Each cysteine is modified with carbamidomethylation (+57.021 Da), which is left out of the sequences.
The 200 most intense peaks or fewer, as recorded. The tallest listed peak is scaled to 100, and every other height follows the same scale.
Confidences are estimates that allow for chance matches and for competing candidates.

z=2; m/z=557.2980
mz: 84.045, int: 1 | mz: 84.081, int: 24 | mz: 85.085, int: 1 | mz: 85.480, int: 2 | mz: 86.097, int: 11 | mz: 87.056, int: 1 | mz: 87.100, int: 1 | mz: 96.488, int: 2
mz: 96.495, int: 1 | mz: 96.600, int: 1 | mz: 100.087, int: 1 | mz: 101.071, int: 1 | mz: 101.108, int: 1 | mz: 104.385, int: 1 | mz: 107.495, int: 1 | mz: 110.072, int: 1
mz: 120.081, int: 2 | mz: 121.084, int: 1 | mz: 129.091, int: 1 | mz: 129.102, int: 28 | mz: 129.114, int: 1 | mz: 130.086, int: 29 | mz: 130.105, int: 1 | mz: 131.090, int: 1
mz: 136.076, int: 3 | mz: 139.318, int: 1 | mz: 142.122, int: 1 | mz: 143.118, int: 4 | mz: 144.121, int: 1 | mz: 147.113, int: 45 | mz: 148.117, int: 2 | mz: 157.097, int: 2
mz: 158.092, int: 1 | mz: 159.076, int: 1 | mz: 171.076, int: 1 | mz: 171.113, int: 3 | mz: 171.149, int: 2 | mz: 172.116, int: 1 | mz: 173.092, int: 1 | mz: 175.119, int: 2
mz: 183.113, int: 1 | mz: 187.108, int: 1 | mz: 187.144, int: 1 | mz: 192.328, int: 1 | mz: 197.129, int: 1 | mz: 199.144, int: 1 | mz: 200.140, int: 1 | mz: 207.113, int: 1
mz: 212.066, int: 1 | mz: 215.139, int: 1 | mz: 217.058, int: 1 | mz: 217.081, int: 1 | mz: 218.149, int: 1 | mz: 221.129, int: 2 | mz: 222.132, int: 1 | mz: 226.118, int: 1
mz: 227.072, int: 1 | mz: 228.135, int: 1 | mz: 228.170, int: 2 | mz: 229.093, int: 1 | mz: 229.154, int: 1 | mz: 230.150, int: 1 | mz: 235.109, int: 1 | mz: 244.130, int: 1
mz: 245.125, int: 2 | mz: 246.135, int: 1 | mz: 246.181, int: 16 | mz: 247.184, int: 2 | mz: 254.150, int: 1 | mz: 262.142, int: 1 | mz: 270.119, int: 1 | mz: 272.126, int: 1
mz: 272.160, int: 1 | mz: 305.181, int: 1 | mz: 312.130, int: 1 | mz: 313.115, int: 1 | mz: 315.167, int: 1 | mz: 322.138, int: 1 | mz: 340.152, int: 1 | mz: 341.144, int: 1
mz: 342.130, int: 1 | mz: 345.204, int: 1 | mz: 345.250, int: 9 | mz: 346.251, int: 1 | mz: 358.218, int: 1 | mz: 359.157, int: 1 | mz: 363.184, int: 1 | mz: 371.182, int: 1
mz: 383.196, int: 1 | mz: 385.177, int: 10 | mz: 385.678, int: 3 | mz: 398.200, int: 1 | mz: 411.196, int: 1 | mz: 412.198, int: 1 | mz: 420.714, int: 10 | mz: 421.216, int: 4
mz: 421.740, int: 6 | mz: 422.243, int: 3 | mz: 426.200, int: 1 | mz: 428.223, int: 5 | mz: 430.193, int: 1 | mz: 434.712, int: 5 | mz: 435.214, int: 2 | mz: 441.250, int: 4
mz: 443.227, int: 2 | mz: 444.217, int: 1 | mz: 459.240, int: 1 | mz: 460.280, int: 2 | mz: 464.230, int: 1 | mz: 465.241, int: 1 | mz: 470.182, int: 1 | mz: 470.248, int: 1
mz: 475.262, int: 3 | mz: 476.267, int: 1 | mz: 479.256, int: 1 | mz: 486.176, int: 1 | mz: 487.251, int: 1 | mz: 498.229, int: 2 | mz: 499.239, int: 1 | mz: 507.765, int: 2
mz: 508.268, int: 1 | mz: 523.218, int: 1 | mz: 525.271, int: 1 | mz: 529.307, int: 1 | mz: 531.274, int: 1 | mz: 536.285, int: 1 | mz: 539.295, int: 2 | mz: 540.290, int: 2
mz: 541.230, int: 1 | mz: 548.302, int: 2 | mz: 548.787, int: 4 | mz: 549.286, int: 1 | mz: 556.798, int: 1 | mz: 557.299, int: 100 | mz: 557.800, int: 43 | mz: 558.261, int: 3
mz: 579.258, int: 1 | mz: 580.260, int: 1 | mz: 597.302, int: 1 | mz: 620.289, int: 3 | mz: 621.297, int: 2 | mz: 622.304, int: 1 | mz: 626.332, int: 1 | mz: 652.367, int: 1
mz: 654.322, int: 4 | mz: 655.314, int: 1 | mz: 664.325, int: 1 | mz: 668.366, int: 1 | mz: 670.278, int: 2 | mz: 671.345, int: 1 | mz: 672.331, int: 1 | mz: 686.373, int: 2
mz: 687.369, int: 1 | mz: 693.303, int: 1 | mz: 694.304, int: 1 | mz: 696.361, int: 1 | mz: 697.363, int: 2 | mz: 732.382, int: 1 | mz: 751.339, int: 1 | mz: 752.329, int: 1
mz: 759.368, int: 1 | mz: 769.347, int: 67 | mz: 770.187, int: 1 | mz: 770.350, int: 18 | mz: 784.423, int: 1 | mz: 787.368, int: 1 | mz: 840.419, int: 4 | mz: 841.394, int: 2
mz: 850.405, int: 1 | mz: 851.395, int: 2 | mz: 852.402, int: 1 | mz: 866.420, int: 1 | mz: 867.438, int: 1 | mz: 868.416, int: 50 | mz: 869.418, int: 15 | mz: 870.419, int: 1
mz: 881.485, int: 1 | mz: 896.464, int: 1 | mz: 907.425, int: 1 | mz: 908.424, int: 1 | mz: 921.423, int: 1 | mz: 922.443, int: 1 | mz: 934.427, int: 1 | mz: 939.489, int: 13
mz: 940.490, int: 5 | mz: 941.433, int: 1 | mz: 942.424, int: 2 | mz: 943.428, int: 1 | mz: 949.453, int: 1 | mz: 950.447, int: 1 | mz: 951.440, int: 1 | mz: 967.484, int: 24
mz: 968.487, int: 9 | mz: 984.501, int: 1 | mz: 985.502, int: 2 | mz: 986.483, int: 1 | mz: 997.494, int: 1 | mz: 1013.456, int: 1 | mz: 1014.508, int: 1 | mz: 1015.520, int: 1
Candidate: VGDRPEDVVK [near certain, 99%]
Elemental formula: C47H80N14O17; Monoisotopic mass: 1112.5826 Da; Precursor error: -1.0 ppm; Bonds covered: 8 of 9; Measured neutral mass: 1112.581 Da; Residues whose order the peaks leave open: P5-E6
Fragment annotation: 84.045 imm. E-H2O; 84.081 imm. K-NH3; 85.085 imm. K-NH3+i; 101.108 imm. K; 129.102 a2; 129.114 imm. R; 130.086 y1-NH3; 130.105 a2+i; 131.090 y1-NH3+i; 147.113 y1; 148.117 y1+i; 157.097 b2; 171.149 internal-VV-CO; 199.144 internal-VV; 228.170 y2-H2O; 229.154 y2-NH3; 244.130 a3; 246.181 y2; 247.184 y2+i; 272.126 b3; 342.130 internal-PED; 345.250 y3; 346.251 y3+i; 385.177 b7²⁺; 385.678 b7²⁺+i; 411.196 b4-NH3; 412.198 b4-NH3+i; 421.740 y7²⁺; 422.243 y7²⁺+i; 426.200 b8-NH3²⁺; 428.223 b4; 434.712 b8²⁺; 435.214 b8²⁺+i; 460.280 y4; 470.248 y8-H2O²⁺; 479.256 y8²⁺; 498.229 internal-DRPE; 507.765 y9²⁺; 508.268 y9²⁺+i; 548.787 precursor-NH3²⁺; 549.286 precursor-NH3²⁺+i; 557.299 precursor²⁺; 557.800 precursor²⁺+i; 654.322 b6; 668.366 y6-H2O; 686.373 y6; 751.339 b7-H2O; 769.347 b7; 770.350 b7+i; 840.419 a8; 850.405 b8-H2O; 851.395 b8-NH3; 852.402 b8-NH3+i; 868.416 b8; 869.418 b8+i; 870.419 b8+2i; 939.489 y8-H2O; 940.490 y8-H2O+i; 967.484 b9; 968.487 b9+i; 997.494 y9-NH3

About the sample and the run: The biological material was derived from Segatella baroniae B14. Sample conditions: strain: B14; material: cells; medium: M2-B. The protease here was trypsin. MS/MS on Q Exactive HF, fragmentation by HCD.